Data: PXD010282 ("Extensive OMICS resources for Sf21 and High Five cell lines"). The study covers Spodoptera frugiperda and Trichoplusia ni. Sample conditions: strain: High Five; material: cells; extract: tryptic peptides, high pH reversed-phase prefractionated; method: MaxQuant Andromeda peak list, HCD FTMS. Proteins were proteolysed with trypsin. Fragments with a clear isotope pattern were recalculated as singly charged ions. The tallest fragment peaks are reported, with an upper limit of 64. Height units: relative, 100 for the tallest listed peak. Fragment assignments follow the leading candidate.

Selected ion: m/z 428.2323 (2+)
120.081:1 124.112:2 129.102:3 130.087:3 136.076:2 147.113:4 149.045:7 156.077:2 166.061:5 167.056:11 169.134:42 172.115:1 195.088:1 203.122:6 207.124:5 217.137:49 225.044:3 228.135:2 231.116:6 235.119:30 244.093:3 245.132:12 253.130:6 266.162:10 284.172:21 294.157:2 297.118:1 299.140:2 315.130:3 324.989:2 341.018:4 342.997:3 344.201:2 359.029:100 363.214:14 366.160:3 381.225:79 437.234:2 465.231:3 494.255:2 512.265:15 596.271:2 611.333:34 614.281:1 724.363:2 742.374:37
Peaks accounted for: {"y1 +K": 147.113, "y2 +H": 284.172, "y3 +P": 381.225, "y4 +M": 512.265, "y5 +V": 611.333, "y6 +M": 742.374, "b2 +IM": 245.132, "b3 +V": 344.201, "y1-H2O": 129.102, "y1-NH3": 130.087, "y2-H2O": 266.162, "y3-H2O": 363.214, "y4-H2O": 494.255, "a2": 217.137, "MV-CO internal": 203.122, "PH-CO internal": 207.124, "MV internal": 231.116, "PH internal": 235.119, "MPH internal": 366.160, "VMPH internal": 465.231}
Best match: IMVMPHK
Certainty: firm
Lower-ranked matches: nothing close
Chemical formula: C38H66N10O8S2
Calculated mass: 854.4507 Da
Protein match: Zinc finger CCHC domain-containing protein 24-like (LOC113497484, A0A7E5VWZ5)
Residues: 42-48
Species: Trichoplusia ni